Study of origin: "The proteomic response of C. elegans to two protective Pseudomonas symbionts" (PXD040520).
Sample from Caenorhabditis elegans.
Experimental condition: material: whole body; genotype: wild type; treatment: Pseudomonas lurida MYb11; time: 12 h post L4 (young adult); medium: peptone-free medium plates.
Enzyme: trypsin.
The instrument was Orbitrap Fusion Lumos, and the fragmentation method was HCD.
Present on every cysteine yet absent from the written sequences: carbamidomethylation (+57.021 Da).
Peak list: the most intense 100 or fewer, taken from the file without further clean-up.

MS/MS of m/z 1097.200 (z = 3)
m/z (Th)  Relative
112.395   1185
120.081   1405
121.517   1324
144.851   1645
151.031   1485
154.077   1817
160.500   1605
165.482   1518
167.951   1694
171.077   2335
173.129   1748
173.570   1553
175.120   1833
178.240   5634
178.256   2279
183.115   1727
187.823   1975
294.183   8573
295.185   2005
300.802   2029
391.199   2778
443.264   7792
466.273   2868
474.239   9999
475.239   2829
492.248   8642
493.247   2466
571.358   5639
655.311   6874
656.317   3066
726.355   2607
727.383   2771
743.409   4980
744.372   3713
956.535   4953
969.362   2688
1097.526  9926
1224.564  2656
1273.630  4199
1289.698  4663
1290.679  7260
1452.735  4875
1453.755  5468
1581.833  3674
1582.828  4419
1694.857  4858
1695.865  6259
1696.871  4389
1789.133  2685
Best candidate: QPLSTYAVENMDFVLEYGLYNVGDKPAQK - 90%
Mods: none
Formula: C149H225N35O47S
Explained intensity: 30%
Bond coverage: 7 of 28
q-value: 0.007
Protein match: Translocon-associated protein subunit beta (trap-2, Q22169)
Location: 32-60
Measured neutral mass: 3288.578 Da
Assignments: 443.264 is y4, 571.358 is y5, 743.409 is y7, 956.535 is y9, 1289.698 is y12, 1452.735 is y13, 1694.857 is y15, 744.372 is b7-NH3, 391.199 is LYN internal, 120.081 is Imm-F, 1695.865 is y15 M+1, 1696.871 is y15 M+2